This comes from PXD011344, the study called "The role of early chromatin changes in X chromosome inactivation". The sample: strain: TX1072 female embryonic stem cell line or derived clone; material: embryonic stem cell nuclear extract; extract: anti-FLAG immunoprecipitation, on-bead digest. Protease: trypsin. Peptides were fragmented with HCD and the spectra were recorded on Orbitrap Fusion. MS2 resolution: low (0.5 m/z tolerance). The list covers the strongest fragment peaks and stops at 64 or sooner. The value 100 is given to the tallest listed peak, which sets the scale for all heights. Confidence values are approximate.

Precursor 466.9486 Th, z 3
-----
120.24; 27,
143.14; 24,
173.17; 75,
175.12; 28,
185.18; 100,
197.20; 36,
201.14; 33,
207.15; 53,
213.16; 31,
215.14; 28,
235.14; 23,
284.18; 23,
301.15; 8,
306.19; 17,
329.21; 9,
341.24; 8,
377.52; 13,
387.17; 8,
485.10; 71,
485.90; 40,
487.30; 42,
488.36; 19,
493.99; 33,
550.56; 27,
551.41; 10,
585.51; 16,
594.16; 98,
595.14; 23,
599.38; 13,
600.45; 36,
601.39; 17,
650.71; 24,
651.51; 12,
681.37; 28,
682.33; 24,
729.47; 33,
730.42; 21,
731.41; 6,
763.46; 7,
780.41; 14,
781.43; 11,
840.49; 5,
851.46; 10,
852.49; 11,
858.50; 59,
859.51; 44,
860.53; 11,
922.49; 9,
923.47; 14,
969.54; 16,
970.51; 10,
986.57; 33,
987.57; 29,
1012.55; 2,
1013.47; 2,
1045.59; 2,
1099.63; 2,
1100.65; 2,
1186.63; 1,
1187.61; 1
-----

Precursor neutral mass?
1397.824 Da, i.e. (m/z − 1.00728) × 3.

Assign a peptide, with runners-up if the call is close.
VLSLQEEIAKLR (prob. 99%)

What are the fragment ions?
185.18: a2, 594.16: y10 2+, 858.50: y7, 207.15: b4 2+, 487.30: y4, 600.45: y5, 493.99: y8 2+, 729.47: y6, 986.57: y8, 213.16: b2, 175.12: y1, 550.56: y9 2+, 650.71: y11 2+, 601.39: y5 13C, 969.54: y8-NH3, 970.51: y8-NH3 13C, 840.49: y7-H2O, 1099.63: y9, 1186.63: y10, 1187.61: y10 13C

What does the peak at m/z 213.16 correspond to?
m/z 213.16 is due to b2, that is, the first 2 residues (VL), charge 1+.